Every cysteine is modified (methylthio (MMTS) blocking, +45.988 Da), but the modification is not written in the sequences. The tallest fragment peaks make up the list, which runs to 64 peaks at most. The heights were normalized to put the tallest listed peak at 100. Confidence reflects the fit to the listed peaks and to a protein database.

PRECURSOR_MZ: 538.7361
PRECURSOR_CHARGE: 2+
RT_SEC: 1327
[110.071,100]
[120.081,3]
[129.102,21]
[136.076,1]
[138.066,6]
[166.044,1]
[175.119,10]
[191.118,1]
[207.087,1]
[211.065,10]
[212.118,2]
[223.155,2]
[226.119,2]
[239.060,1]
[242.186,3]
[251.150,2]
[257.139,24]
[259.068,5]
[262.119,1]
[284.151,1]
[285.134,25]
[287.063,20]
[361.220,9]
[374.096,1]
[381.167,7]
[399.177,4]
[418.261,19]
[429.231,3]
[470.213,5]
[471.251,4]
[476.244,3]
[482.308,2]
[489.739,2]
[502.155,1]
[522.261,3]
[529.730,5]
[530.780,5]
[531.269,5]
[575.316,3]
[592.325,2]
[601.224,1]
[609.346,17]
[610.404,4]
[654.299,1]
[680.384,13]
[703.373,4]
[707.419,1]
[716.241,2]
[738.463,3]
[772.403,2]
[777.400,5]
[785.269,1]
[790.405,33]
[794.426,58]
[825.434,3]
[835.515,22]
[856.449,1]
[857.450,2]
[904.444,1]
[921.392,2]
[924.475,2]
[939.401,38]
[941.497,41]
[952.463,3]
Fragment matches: H immonium 110.071, y1 175.119, a2 259.068, b2 287.063, y3 361.220, b3 374.096, y4 476.244, b4 502.155, precursor-H2O²⁺ 529.730, y5 575.316, b5 601.224, y6 703.373, b6 716.241, y7-H2O 772.403, b7-H2O 785.269, y7 790.405, y8-H2O 921.392, y8 939.401
Candidates, best first: {"HCSQVDSVR": "firm, 99%"}
Modified residues: only the fixed ones; Mass error: +3.5 ppm; Share of listed intensity explained: 41%; Backbone bonds with an ion: 7 of 8; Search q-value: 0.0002

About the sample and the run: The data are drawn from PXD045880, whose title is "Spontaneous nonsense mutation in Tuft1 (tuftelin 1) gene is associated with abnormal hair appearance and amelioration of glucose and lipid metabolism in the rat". Sample source (organism): Rattus norvegicus. Experimental condition: strain: BXH6 recombinant inbred; material: liver; genotype: Tuft1 nonsense mutant. The digest was prepared with trypsin. Spectra were recorded on Orbitrap Exploris 480 using HCD fragmentation.